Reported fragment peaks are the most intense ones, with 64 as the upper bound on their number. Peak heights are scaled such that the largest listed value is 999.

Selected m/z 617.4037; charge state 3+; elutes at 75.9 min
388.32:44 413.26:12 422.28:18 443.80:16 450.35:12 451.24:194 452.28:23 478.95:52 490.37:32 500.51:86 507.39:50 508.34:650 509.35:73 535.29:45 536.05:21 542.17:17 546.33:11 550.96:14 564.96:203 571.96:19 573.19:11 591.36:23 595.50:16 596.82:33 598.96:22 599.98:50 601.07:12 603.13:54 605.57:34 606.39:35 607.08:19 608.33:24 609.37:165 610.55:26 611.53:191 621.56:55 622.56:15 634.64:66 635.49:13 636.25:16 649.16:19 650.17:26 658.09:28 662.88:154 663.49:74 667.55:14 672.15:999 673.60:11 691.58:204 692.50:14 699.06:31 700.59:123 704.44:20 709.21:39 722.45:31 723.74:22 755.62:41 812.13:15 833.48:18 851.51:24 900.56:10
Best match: K[TMTpro]LAGILVELTGK[TMTpro]
P(correct): 55%
Alternatives: [TMTpro]-KLAGILVELTGK[TMTpro] (confidence 40%)
Protein match: Bifunctional ligase/repressor BirA (birA, P06709)
Protein's organism: Escherichia coli
Neutral mass: 1849.189 Da
Interpreted peaks (best match): 672.15 is b(10)++; 508.34 is y(2)+; 691.58 is b(11)-H2O++; 564.96 is b(8)++; 451.24 is y(1)+; 611.53 is parent-H2O+++; 609.37 is y(3)+; 662.88 is b(10)-H2O++; 700.59 is b(11)++ or y(11)-H2O++; 500.51 is b(7)++; 509.35 is y(2)+ 13C; 621.56 is b(9)++; 722.45 is y(4)+; 610.55 is y(3)+ 13C; 851.51 is y(5)+; 452.28 is y(1)+ 13C; 591.36 is y(3)-H2O+

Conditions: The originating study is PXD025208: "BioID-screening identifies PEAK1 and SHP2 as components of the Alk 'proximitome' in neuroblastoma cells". The sample was obtained from Homo sapiens. Sample details: strain: neuroblastoma cell line expressing inducible ALK-BirA*; material: cells; extract: streptavidin pull-down of biotinylated proteins. Digestion was done with trypsin. Fragmentation: CID; instrument: Orbitrap Fusion Lumos. Fragment tolerance: 0.5 m/z.